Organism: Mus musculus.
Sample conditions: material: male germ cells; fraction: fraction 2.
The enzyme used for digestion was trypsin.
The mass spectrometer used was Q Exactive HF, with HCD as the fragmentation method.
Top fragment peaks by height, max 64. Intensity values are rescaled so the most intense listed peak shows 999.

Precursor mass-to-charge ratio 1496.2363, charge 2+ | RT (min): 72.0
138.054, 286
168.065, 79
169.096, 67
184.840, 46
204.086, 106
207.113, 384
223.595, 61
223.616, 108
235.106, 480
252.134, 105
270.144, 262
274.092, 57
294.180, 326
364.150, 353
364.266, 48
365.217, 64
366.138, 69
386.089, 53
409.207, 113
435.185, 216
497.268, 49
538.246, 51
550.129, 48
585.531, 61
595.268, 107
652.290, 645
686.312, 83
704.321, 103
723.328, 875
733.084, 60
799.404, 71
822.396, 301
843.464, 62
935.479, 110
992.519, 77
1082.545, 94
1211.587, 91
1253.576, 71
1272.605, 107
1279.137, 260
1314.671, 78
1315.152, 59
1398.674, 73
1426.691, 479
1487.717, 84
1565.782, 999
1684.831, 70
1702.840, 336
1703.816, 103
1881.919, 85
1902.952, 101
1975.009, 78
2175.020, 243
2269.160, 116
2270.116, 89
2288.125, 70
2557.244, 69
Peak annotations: 294.180 y(2) +FK, 409.207 y(3) +D, 538.246 y(4) +E, 595.268 y(5) +G, 652.290 y(6) +G, 723.328 y(7) +A, 822.396 y(8) +V, 935.479 y(9) +L, 1082.545 y(10) +F, 1211.587 y(11) +E, 1565.782 y(14) +PEK, 1702.840 y(15) +H, 1902.952 y(17) +SL, 1279.137 y(24)++, 1314.671 y(25)++ +A, 235.106 b(2) +SF, 364.150 b(3) +E, 435.185 b(4) +A, 704.321 b(7) +PAT, 1426.691 b(14), 1684.831 y(15)-H2O, 2270.116 y(21)-H2O, 686.312 b(7)-H2O, 1272.605 b(13)-NH3, 207.113 a(2), 1487.717 precursor-NH3++, 169.096 int(AP), 252.134 int(PAT-H2O), 270.144 int(PAT), 497.268 int(PATIN)
ID: SFEAPATINSASLHPEKEFLVAGGEDFK (near certain, 99%)
Mods: none | Monoisotopic mass: 2990.4662 Da | Intensity explained: 76% | From protein: Serine-threonine kinase receptor-associated protein (Strap, Q9Z1Z2) | Taxon: Mus musculus | Observed mass: 2990.458 Da | Stretches of unproven order: S1-F2, P5-T7, I8-A11, S12-L13, P15-K17, F27-K28